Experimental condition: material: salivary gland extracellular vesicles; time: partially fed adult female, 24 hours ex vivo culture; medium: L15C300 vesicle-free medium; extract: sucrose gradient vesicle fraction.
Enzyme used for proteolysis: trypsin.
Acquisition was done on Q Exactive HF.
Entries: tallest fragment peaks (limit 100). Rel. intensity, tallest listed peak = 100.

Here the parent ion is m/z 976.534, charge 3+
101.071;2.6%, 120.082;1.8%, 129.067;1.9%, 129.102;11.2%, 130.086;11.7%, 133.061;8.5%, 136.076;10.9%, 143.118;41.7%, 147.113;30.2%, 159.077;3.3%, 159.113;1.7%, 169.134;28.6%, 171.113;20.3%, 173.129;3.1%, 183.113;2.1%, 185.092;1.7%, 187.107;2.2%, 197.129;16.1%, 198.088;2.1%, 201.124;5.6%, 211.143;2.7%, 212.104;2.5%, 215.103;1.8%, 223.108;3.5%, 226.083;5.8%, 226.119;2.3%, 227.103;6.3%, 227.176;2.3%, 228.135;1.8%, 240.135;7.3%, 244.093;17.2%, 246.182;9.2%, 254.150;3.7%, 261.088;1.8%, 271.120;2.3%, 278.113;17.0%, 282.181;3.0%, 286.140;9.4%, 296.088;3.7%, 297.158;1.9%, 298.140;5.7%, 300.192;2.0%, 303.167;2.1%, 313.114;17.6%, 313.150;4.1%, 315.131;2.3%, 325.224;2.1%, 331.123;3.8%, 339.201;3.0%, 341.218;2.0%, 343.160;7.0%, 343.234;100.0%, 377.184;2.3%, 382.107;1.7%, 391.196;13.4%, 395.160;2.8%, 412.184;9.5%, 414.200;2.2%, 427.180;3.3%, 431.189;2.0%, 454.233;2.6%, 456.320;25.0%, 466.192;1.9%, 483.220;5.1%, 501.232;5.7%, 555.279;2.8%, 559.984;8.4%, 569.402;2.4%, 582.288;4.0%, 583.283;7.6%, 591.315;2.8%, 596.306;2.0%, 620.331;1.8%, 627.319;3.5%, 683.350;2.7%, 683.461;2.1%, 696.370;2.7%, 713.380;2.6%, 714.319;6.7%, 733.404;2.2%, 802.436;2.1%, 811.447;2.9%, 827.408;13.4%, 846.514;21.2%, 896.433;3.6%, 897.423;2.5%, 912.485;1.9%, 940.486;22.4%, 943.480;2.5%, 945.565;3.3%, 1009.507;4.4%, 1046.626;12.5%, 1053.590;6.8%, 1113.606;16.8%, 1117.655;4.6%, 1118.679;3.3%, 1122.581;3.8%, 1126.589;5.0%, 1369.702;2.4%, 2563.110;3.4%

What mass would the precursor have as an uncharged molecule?
2926.580 Da, found by subtracting 1.00728 from the m/z and multiplying the difference by 3.

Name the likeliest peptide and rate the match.
AVDQSVLLMRPEAELSAATVYNLLPVK (99%)

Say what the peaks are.
101.071 Q immonium | 129.102 y_1-H2O | 130.086 y_1-NH3 | 136.076 Y immonium | 143.118 a_2 | 147.113 y_1 | 159.077 SA internal | 159.113 SV-CO internal | 169.134 PV-CO internal | 171.113 b_2 | 173.129 LS-CO internal | 183.113 LS-H2O internal | 187.107 SV internal | 197.129 PV internal | 201.124 LS internal | 211.143 LP internal | 215.103 VD internal | 227.103 PE internal | 227.176 LL internal | 228.135 NL internal | 244.093 DQ internal | 246.182 y_2 | 278.113 YN internal | 282.181 SVL-H2O internal | 286.140 b_3 | 298.140 PEA internal | 300.192 SVL internal | 313.114 DQS-H2O internal | 325.224 y_3-H2O | 331.123 DQS internal | 341.218 NLL internal | 343.160 VDQ internal | 343.234 y_3 | 377.184 VYN internal | 391.196 YNL internal | 414.200 b_4 | 427.180 PEAE internal | 456.320 y_4 | 483.220 b_5-H2O | 501.232 b_5 | 569.402 y_5 | 582.288 b_6-H2O | 583.283 b_6-NH3 | 713.380 b_7 | 846.514 y_7 | 940.486 b_9-NH3 | 945.565 y_8 | 1046.626 y_9 | 1113.606 b_10 | 1117.655 y_10

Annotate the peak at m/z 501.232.
For m/z 501.232, the assignment is b_5: the first 5 residues (AVDQS), charge 1+.

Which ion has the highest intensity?
The ion y_3 gives the peak at m/z 343.234; it corresponds to the last 3 residues (PVK), charge 1+.

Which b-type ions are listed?
b2, b3, b4, b5, b7 and b10.

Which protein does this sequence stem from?
Alpha-2-macroglobulin (A2M, Q7SIH1, Bos taurus), residues 599 to 625.